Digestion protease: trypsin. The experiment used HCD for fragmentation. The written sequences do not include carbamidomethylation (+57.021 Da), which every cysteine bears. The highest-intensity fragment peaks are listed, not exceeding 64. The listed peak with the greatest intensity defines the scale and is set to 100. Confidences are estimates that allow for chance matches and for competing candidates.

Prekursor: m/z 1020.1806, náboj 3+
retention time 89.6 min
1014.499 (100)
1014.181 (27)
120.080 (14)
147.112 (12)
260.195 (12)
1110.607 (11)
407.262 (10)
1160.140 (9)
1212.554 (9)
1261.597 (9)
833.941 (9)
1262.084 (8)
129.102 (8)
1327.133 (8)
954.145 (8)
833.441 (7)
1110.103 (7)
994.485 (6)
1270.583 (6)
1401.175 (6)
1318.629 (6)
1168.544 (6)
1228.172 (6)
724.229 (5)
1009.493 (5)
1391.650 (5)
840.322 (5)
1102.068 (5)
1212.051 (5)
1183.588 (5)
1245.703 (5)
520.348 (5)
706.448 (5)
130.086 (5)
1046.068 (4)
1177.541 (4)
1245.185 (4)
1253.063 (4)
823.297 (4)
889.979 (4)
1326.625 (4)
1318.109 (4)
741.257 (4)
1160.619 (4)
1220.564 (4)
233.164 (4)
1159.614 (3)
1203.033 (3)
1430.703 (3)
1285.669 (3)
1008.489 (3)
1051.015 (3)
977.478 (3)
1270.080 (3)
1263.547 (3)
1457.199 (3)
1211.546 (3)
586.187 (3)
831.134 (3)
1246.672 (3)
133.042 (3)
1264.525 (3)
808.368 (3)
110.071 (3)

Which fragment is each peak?
1014.499 -> prec-NH3³⁺ | 1014.181 -> prec-H2O³⁺ | 120.080 -> imm. F | 147.112 -> y1 | 260.195 -> y2 | 1110.607 -> y19²⁺+i | 407.262 -> y3 | 1212.554 -> b21-NH3²⁺+i | 1261.597 -> b22-NH3²⁺ | 833.941 -> y14²⁺+i | 129.102 -> y1-H2O | 1327.133 -> b23²⁺+i | 833.441 -> y14²⁺ | 1110.103 -> y19²⁺ | 1270.583 -> b22²⁺+i | 1168.544 -> b20-NH3²⁺ | 1228.172 -> y21²⁺ | 724.229 -> b6-NH3 | 1391.650 -> b24-NH3²⁺ | 840.322 -> b7 | 1212.051 -> b21-NH3²⁺ | 520.348 -> y4 | 706.448 -> y6 | 130.086 -> y1-NH3 | 1046.068 -> y18²⁺ | 823.297 -> b7-NH3 | 889.979 -> y15²⁺ | 1326.625 -> b23²⁺ | 1318.109 -> b23-NH3²⁺ | 741.257 -> b6 | 1220.564 -> b21²⁺ | 1159.614 -> y20²⁺ | 1285.669 -> y22²⁺ | 1270.080 -> b22²⁺ | 1263.547 -> b11-NH3 | 1457.199 -> y25-NH3²⁺ | 1211.546 -> b21-H2O²⁺ | 586.187 -> b5-H2O | 133.042 -> imm. C(cam) | 110.071 -> imm. H

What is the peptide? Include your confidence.
QACEDHVQAQILPFREDSLDSVLFLK, 99%

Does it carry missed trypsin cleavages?
1 skipped, after R15.